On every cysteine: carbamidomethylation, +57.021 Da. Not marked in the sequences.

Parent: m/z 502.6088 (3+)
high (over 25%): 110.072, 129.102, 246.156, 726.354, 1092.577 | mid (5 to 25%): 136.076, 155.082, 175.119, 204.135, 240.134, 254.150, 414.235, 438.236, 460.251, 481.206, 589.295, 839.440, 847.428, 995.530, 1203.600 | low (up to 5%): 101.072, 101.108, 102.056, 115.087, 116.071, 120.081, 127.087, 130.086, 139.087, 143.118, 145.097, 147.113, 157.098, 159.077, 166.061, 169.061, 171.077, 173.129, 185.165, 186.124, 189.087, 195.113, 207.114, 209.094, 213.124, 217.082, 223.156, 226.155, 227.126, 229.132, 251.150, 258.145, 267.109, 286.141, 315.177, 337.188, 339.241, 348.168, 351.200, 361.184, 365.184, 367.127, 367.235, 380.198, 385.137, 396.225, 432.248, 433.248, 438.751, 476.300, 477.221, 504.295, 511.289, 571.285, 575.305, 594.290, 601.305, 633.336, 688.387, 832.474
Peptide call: GVKEPGVLHEVDAR (confidence 0.99)
PTMs: none | Formula: C65H108N20O21 | Calculated mass: 1504.7998 Da | Intensity explained: 77% | Bonds covered: 10 of 13 | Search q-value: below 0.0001 | Protein match: Electron transfer flavoprotein subunit beta (etfB, A0A0B7GYW9) | Precursor neutral mass: 1504.805 Da
Peak labels: y1 175.119 | y2 246.156 | y3 361.184 | y4 460.251 | y5 589.295 | y6 726.354 | y7 839.440 | y9 995.530 | y10 1092.577 | b2 157.098 | b4 414.235 | b5 511.289 | y2-NH3 229.132 | y5-H2O 571.285 | b2-H2O 139.087 | b4-H2O 396.225 | a2 129.102 | int. PG-CO 127.087 | int. PG 155.082 | int. LH-CO 223.156 | int. KE-H2O 240.134 | int. LH 251.150 | int. PGV 254.150 | int. KE 258.145 | int. HE 267.109 | int. VDA 286.141 | int. PGVL 367.235 | int. HEVD 481.206 | int. PGVLH 504.295 | int. PGVLHE 633.336 | imm. K 101.108 | imm. E 102.056 | imm. H 110.072

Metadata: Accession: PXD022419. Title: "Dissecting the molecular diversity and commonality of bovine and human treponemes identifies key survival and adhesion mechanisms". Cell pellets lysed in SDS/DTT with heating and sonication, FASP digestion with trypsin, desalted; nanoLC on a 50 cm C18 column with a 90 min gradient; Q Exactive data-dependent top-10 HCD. The sample: material: cell pellet. Enzymatic digestion was performed using trypsin. The spectra were recorded on Q Exactive.